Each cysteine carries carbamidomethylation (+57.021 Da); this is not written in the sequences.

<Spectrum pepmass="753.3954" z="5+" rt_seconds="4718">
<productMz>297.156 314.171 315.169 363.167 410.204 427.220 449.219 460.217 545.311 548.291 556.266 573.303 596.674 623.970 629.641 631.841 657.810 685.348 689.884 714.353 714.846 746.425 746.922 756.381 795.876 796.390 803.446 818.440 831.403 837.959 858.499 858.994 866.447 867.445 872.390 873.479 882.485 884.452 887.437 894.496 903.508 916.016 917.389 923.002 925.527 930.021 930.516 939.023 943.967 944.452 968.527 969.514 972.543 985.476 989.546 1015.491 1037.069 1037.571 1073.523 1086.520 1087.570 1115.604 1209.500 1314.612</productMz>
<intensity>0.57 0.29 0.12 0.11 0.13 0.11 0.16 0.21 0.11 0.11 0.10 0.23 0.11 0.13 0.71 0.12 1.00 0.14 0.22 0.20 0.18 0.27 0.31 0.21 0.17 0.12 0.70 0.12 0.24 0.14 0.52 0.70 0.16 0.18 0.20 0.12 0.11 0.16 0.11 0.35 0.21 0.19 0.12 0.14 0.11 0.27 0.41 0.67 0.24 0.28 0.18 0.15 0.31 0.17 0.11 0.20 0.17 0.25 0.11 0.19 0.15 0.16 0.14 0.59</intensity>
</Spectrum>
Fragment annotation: [(657.810, "y(12) 2+"), (629.641, "y(17) 3+"), (803.446, "b(15) 2+"), (939.023, "b(18) 2+"), (1314.612, "y(12)"), (297.156, "internal-APQ"), (930.516, "b(18)-NH3 2+"), (894.496, "b(17)-H2O 2+"), (746.922, "b(14) 2+ iso1"), (930.021, "b(18)-H2O 2+"), (746.425, "b(14) 2+"), (831.403, "y(15) 2+"), (943.967, "y(17) 2+"), (573.303, "internal-PQAYL"), (689.884, "b(13) 2+"), (903.508, "b(17) 2+"), (756.381, "y(7)"), (460.217, "internal-PQAY"), (1015.491, "y(9)"), (714.353, "y(13) 2+"), (1086.520, "y(10)"), (795.876, "y(14) 2+"), (884.452, "y(8)"), (1115.604, "y(31) 3+"), (449.219, "y(4)"), (685.348, "y(6)"), (315.169, "internal-NIS"), (548.291, "y(5)"), (545.311, "b(10)-H2O 2+"), (363.167, "internal-QAY")]
Candidate sequences:
  AAFEHLRKPGASLINISAPQAYLPMAMQAHVCAAK	99%
Formula: C167H268N48O45S3 | Precursor mass error: +2.3 ppm | Intensity explained: 60% | Cleavages seen: 17 of 34 | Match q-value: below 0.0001 | From protein: Oxidoreductase, short chain dehydrogenase/reductase family (MXAN_5838, Q1D048) | Location: 130-164

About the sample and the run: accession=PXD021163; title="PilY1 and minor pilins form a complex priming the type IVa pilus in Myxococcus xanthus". The origin of the sample is Myxococcus xanthus DK 1622. Cells lysed in 2% SLS at 95 °C, reduced (TCEP), alkylated (iodoacetamide), acetone precipitated, trypsin digested, C18 desalted; nanoLC C18 120 min gradient on Q Exactive Plus, data-dependent MS/MS, label-free quantification (iBAQ). Digestion was done with trypsin.